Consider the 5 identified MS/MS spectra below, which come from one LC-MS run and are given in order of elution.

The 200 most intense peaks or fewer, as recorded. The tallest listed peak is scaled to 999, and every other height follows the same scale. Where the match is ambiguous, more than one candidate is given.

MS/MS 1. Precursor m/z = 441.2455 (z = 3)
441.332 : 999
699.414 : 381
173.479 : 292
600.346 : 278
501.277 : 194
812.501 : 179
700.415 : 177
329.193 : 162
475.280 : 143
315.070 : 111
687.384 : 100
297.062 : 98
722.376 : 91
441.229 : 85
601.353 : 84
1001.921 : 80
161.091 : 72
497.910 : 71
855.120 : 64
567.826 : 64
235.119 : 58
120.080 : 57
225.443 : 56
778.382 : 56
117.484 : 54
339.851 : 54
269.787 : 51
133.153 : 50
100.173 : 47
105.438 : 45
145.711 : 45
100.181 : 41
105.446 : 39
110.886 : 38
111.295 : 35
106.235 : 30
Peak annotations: 161.091 a2; 235.119 internal PH; 329.193 y3; 475.280 y9++; 501.277 y5; 600.346 y6; 601.353 y6 isotope; 699.414 y7; 700.415 y7 isotope; 722.376 b7; 812.501 y8
Possible peptides:
- STSPHIVVATPGR: 99%
Bond coverage: 6 of 12 | Species: Schizosaccharomyces japonicus

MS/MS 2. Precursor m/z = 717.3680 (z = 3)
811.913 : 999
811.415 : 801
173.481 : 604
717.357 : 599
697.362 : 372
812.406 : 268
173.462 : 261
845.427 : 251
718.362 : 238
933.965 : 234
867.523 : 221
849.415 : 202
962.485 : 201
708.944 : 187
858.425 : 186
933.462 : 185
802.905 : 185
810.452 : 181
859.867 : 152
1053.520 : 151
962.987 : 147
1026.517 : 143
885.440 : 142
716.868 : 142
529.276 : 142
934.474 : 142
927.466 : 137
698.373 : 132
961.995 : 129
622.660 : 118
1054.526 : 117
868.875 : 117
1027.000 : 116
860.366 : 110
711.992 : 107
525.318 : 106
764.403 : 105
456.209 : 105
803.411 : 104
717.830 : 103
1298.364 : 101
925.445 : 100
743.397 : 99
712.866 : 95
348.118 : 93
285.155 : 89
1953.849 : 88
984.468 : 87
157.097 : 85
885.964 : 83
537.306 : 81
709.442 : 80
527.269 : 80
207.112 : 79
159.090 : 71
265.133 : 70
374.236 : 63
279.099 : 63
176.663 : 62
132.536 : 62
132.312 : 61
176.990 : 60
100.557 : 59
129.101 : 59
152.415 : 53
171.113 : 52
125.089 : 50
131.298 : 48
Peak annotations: 129.101 a2; 157.097 b2; 285.155 b4; 456.209 internal PTEQ; 525.318 y4; 527.269 y9++; 529.276 b6; 697.362 y6; 802.905 y14-NH3++; 803.411 y14-NH3++ isotope; 810.452 y7; 811.415 y14++; 811.913 y14++ isotope; 933.462 y16++; 933.965 y16++ isotope; 934.474 y16++ 2nd isotope; 961.995 y17++; 984.468 b10; 1053.520 y9; 1054.526 y9 isotope
Possible peptides:
- VGAGPFPTEQLNEIGDHLQK: 90%
Bond coverage: 9 of 19 | Species: Schizosaccharomyces japonicus

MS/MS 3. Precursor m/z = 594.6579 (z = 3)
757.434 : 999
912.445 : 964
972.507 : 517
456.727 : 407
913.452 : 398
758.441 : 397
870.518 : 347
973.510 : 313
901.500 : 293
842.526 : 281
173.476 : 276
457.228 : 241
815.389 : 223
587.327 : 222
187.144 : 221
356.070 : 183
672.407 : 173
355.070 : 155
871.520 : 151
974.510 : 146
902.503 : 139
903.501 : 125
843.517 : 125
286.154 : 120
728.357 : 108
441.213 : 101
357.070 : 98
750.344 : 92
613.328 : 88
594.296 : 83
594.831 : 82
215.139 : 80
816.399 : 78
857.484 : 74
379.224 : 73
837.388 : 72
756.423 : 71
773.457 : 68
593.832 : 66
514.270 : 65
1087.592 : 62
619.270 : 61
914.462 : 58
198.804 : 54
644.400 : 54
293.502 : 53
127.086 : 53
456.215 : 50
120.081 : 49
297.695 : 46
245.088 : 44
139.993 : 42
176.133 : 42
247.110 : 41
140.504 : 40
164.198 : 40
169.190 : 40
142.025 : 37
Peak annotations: 120.081 immonium F; 379.224 b7++; 456.727 y8++; 457.228 y8++ isotope; 514.270 y4; 587.327 b5; 613.328 y5; 619.270 internal PSDVGY; 728.357 y6; 757.434 b7; 758.441 b7 isotope; 815.389 y7; 816.399 y7 isotope; 842.526 a8; 870.518 b8; 871.520 b8 isotope; 912.445 y8; 913.452 y8 isotope; 914.462 y8 2nd isotope
Possible peptides:
- ARPVYIGIPSDVGYFK: 90%
Bond coverage: 7 of 15 | Species: Schizosaccharomyces japonicus

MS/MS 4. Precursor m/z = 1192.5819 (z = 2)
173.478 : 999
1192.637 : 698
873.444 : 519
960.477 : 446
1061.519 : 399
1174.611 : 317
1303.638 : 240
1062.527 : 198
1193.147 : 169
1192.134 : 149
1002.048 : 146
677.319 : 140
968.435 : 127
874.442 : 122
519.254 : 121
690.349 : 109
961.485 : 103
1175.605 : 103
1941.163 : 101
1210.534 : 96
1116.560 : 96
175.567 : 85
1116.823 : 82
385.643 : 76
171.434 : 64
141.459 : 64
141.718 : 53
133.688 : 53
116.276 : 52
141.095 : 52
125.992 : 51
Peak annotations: 519.254 y4; 677.319 y6; 690.349 b7; 873.444 y8; 874.442 y8 isotope; 960.477 y9; 961.485 y9 isotope; 968.435 b9; 1061.519 y10; 1062.527 y10 isotope; 1174.611 y11; 1175.605 y11 isotope; 1303.638 y12
Possible peptides:
- ALSDFGVDYIELTSPVASEQSR: 90%
Bond coverage: 9 of 21 | Species: Schizosaccharomyces japonicus

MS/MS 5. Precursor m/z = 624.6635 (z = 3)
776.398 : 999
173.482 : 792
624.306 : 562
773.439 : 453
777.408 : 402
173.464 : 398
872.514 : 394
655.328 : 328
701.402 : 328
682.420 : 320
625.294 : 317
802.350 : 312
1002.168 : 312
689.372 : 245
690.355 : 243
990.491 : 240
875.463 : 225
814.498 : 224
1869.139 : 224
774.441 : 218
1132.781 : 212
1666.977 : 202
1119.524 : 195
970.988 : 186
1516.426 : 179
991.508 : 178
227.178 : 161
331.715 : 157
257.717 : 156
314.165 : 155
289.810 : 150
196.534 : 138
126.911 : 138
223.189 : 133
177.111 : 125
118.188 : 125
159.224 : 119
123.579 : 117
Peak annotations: 227.178 b2; 682.420 b6; 689.372 y5; 776.398 y6; 777.408 y6 isotope; 875.463 y7; 990.491 y8; 1119.524 y9
Possible peptides:
- LIVENLAEDVSWQDLK: 90%
Bond coverage: 7 of 15 | Species: Schizosaccharomyces japonicus

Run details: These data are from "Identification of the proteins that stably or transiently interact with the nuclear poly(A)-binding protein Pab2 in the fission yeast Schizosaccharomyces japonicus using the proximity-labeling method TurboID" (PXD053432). Derived from Schizosaccharomyces japonicus. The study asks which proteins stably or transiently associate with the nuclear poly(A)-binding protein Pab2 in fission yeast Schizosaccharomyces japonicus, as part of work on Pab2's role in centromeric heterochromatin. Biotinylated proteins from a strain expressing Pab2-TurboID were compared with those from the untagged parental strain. Sample conditions: material: vegetative cells; genotype: Pab2-TurboID fusion; treatment: bait: Pab2-TurboID proximity labeling; extract: streptavidin enrichment of biotinylated proteins. Enzyme: trypsin. Acquisition details: instrument Orbitrap Fusion, fragmentation HCD.